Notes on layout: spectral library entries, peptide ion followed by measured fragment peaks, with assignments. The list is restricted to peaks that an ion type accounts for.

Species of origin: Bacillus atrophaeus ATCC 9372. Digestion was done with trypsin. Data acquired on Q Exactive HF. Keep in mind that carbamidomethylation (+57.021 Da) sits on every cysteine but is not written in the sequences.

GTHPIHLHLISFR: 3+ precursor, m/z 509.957
mz[110.072] = 100 = Imm-H
mz[120.081] = 9 = Imm-F
mz[158.092] = 4 = y1-NH3
mz[159.076] = 5 = b2
mz[173.128] = 3 = int IS-CO
mz[175.119] = 12 = y1
mz[201.123] = 5 = int IS
mz[223.156] = 12 = int IH-CO
mz[251.150] = 24 = int IH
mz[278.123] = 8 = b3-H2O
mz[296.136] = 14 = b3
mz[348.201] = 16 = int HPI
mz[364.235] = 4 = int IHL
mz[386.728] = 13 = y6^2
mz[409.217] = 11 = y3
mz[443.270] = 4 = y7^2
mz[447.240] = 7 = b8^2
mz[457.264] = 9 = y11^3
mz[457.599] = 11 = y11^3+i
mz[461.284] = 6 = int PIHL
mz[511.797] = 20 = y8^2
mz[522.302] = 33 = y4
mz[568.337] = 6 = y9^2
mz[598.342] = 8 = int PIHLH
mz[616.865] = 35 = y10^2
mz[635.386] = 38 = y5
mz[643.328] = 8 = b6
mz[676.392] = 5 = y11-H2O^2
mz[756.411] = 7 = b7
mz[772.449] = 47 = y6
mz[885.537] = 22 = y7
mz[1022.583] = 11 = y8
ID confidence: 0.99

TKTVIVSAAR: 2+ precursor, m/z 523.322
mz[84.081] = 17 = Imm-K-NH3
mz[86.096] = 8 = Imm-L/I
mz[175.117] = 9 = y1
mz[212.139] = 10 = b2-H2O
mz[230.150] = 62 = b2
mz[331.196] = 15 = b3
mz[404.220] = 13 = y4
mz[503.290] = 20 = y5
mz[616.376] = 46 = y6
mz[715.445] = 38 = y7
mz[798.483] = 17 = y8-H2O
mz[816.494] = 100 = y8
ID confidence: 0.99

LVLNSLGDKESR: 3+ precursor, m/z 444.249
mz[175.118] = 10 = y1
mz[185.164] = 100 = a2
mz[202.082] = 6 = int NS
mz[213.160] = 26 = b2
mz[228.134] = 17 = int LN
mz[258.142] = 3 = int KE
mz[262.150] = 26 = y2
mz[297.155] = 13 = int LNS-H2O
mz[315.165] = 15 = int LNS
mz[346.170] = 4 = y6^2
mz[391.195] = 5 = y3
mz[402.713] = 11 = y7^2
mz[446.229] = 26 = y8^2
mz[494.241] = 4 = y9-H2O^2
mz[494.738] = 10 = y9-NH3^2
mz[503.250] = 30 = y9^2
mz[519.289] = 20 = y4
mz[550.786] = 5 = y10-H2O^2
mz[551.279] = 9 = y10-NH3^2
mz[559.793] = 48 = y10^2
mz[609.331] = 10 = y11^2
mz[634.310] = 5 = y5
mz[691.336] = 50 = y6
mz[804.418] = 19 = y7
mz[891.455] = 30 = y8
mz[1005.491] = 15 = y9
ID confidence: 0.99

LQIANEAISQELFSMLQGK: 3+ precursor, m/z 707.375
mz[147.113] = 9 = y1
mz[186.087] = 9 = int AN
mz[204.134] = 36 = y2
mz[216.098] = 36 = int SQ
mz[219.080] = 7 = int SM
mz[225.123] = 16 = b2-NH3
mz[242.149] = 68 = b2
mz[244.091] = 6 = int NE
mz[314.181] = 14 = y3-H2O
mz[315.129] = 18 = int ANE
mz[315.167] = 22 = y3-NH3
mz[332.194] = 30 = y3
mz[345.141] = 28 = int SQE
mz[355.232] = 16 = b3
mz[386.165] = 13 = int ANEA
mz[426.271] = 10 = b4
mz[445.276] = 37 = y4
mz[458.227] = 14 = int ISQE
mz[540.318] = 8 = b5
mz[576.316] = 29 = y5
mz[652.330] = 14 = b6-NH3
mz[663.348] = 74 = y6
mz[669.358] = 29 = b6
mz[723.366] = 35 = b7-NH3
mz[740.394] = 47 = b7
mz[793.401] = 7 = y7-NH3
mz[810.416] = 100 = y7
mz[836.458] = 21 = b8-NH3
mz[853.473] = 18 = b8
mz[906.467] = 7 = y8-NH3
mz[923.499] = 47 = y8
mz[1052.546] = 43 = y9
mz[1068.569] = 7 = b10
mz[1163.560] = 9 = y10-NH3
mz[1180.593] = 15 = y10
mz[1197.595] = 16 = b11
mz[1267.640] = 24 = y11
mz[1380.733] = 6 = y12
ID confidence: 0.99